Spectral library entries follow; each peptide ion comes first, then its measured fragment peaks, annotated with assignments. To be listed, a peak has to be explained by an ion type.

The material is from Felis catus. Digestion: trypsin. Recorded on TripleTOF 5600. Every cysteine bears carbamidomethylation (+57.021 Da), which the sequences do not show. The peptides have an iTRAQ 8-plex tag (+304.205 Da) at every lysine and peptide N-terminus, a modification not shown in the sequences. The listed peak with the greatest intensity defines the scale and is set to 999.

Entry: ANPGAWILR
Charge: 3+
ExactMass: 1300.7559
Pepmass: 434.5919
peaks:
  - [127.086, 89, "internal PG-CO"]
  - [155.081, 241, "internal PG"]
  - [158.092, 136, "y1-NH3"]
  - [159.091, 617, "imm W"]
  - [175.119, 490, "y1"]
  - [226.118, 161, "internal PGA"]
  - [258.124, 246, "internal AW"]
  - [271.176, 207, "y2-NH3"]
  - [288.203, 225, "y2"]
  - [376.248, 890, "b1"]
  - [401.284, 412, "y3"]
  - [412.198, 96, "internal PGAW"]
  - [462.294, 150, "a2"]
  - [490.289, 999, "b2"]
  - [587.362, 447, "y4"]
  - [627.334, 88, "b4-NH3"]
  - [658.408, 262, "y5"]
  - [715.422, 842, "y6"]
  - [812.473, 242, "y7"]
Posterior probability: 99%

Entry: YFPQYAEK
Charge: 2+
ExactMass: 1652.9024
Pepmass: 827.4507
peaks:
  - [136.075, 60, "imm Y"]
  - [305.212, 105, "tag ion"]
  - [440.274, 146, "a1"]
  - [451.313, 184, "y1"]
  - [468.272, 520, "b1"]
  - [580.369, 73, "y2"]
  - [587.348, 170, "a2"]
  - [615.344, 439, "b2"]
  - [651.396, 74, "y3"]
  - [814.448, 68, "y4"]
  - [1039.561, 401, "y6"]
  - [1186.664, 72, "y7"]
  - [1653.893, 999, "prec"]
Posterior probability: 99%

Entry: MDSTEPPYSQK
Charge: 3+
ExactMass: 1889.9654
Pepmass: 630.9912
peaks:
  - [136.075, 383, "imm Y"]
  - [233.129, 573, "internal PY-CO"]
  - [261.121, 197, "internal PY"]
  - [451.313, 856, "y1"]
  - [551.288, 213, "b2"]
  - [562.353, 337, "y2-NH3"]
  - [579.368, 197, "y2"]
  - [610.317, 199, "a3"]
  - [620.301, 291, "b3-H2O"]
  - [666.421, 297, "y3"]
  - [721.340, 452, "b4-H2O"]
  - [829.466, 224, "y4"]
  - [850.400, 265, "b5-H2O"]
  - [868.390, 999, "b5"]
  - [926.525, 198, "y5"]
  - [1023.571, 766, "y6"]
Posterior probability: 99%